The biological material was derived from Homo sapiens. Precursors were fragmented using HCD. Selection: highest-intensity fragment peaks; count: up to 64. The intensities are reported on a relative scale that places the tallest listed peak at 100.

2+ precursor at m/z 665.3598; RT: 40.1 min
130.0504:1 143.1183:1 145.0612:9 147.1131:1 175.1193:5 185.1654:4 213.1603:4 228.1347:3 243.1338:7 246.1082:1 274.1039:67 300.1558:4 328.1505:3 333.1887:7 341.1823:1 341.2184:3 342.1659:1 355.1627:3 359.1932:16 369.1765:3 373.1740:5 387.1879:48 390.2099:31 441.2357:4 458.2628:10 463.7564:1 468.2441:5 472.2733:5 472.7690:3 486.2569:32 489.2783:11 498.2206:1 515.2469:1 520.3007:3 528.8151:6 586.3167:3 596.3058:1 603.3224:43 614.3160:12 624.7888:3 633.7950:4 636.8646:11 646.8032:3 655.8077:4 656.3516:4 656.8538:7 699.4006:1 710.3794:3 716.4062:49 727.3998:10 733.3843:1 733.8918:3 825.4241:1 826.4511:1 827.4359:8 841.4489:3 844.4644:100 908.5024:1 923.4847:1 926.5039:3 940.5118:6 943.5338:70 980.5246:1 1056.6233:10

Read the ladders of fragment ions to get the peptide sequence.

A precursor at m/z 665.3598 with charge 2+ means a neutral mass of 1328.705 Da.

Stepping through the y ions from the C-terminus, beginning from water plus a proton (19.018):
y1 175.1193: +156.1015 = R
y3 333.1887: +158.0694 = a gap consistent with A + S, or G + T
y4 390.2099: +57.0212 = G
y5 489.2783: +99.0684 = V
y6 603.3224: +114.0441 = N
y7 716.4062: +113.0838 = L/I
y8 844.4644: +128.0582 = Q
y9 943.5338: +99.0694 = V
y10 1056.6233: +113.0895 = L/I
Whole peptide (MH+) minus the last y ion: 273.09 = a gap of unknown composition

b ladder, read from the N-terminal end, beginning with a proton (1.007):
b2 145.0612: +144.0539 = a gap consistent with G + S
b3 274.1039: +129.0427 = E
b4 387.1879: +113.0840 = L/I
b5 486.2569: +99.0690 = V
b6 614.3160: +128.0591 = Q
b7 727.3998: +113.0838 = L/I
b8 841.4489: +114.0491 = N
b9 940.5118: +99.0629 = V

Partial sequence: (144.0539 Da)ELVQLNVG(158.0694 Da)R. L is written for L/I.

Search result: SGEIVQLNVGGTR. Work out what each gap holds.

144.0539 = SG (calculated 144.053)
158.0694 = GT (calculated 158.069)
Calculated mass 1328.705 Da; observed 1328.705 Da.

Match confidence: 0.99
Ions assigned:
145.0612  b2
175.1193  y1
185.1654  int. IV-CO
213.1603  int. IV
228.1347  int. VQ
243.1338  int. EI
246.1082  a3
274.1039  b3
300.1558  int. GEI
333.1887  y3
341.2184  int. IVQ
359.1932  a4
369.1765  b4-H2O
387.1879  b4
390.2099  y4
458.2628  a5
463.7564  y9-NH3²⁺
468.2441  b5-H2O
472.2733  y9²⁺
486.2569  b5
489.2783  y5
520.3007  y10-NH3²⁺
528.8151  y10²⁺
586.3167  a6
596.3058  b6-H2O
603.3224  y6
614.3160  b6
656.3516  precursor-H2O²⁺
656.8538  precursor-NH3²⁺
699.4006  a7
710.3794  b7-NH3
716.4062  y7
727.3998  b7
826.4511  y8-H2O
827.4359  y8-NH3
841.4489  b8
844.4644  y8
923.4847  b9-NH3
926.5039  y9-NH3
940.5118  b9
943.5338  y9
1056.6233  y10